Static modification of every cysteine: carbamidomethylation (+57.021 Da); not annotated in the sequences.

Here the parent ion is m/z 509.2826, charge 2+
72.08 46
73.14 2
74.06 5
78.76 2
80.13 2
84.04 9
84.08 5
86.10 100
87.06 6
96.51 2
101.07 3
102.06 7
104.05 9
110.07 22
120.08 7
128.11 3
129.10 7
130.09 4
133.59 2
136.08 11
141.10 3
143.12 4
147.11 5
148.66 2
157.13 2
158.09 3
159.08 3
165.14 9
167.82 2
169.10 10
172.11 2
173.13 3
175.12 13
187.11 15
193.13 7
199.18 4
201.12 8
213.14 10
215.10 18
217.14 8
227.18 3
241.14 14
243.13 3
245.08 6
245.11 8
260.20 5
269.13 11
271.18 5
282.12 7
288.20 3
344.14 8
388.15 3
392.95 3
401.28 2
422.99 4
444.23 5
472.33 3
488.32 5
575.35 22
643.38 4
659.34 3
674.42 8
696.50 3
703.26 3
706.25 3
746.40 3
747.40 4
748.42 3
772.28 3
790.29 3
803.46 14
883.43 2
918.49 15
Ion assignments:
86.10 → imm(L/I)
72.08 → imm(V)
575.35 → y5
215.10 → b2
918.49 → y8
187.11 → a2
803.46 → y7
175.12 → y1
84.04 → imm(E-H2O)
674.42 → y6
344.14 → b3
201.12 → int(SL)
102.06 → imm(E)
245.08 → int(DE)
271.18 → y2-NH3
488.32 → y4
199.18 → int(LL-CO)
288.20 → y2
227.18 → int(LL)
158.09 → y1-NH3
173.13 → int(SL-CO)
Top candidate: VDEVSSLLR
Confidence: 99%
Could also be: none
Modified residues: none
Explained intensity: 55%
Backbone bonds with an ion: 7 of 8
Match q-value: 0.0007
Neutral mass: 1016.551 Da
Termini: one end was not made by the enzyme

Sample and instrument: Sample species: Mus musculus. The sample: material: testis; genotype: wild type; extract: PDCD5 immunoprecipitate. The sample was digested using trypsin. Data were collected on Q Exactive Plus. Where isotope peaks gave a fragment's charge, it was converted to its singly charged m/z.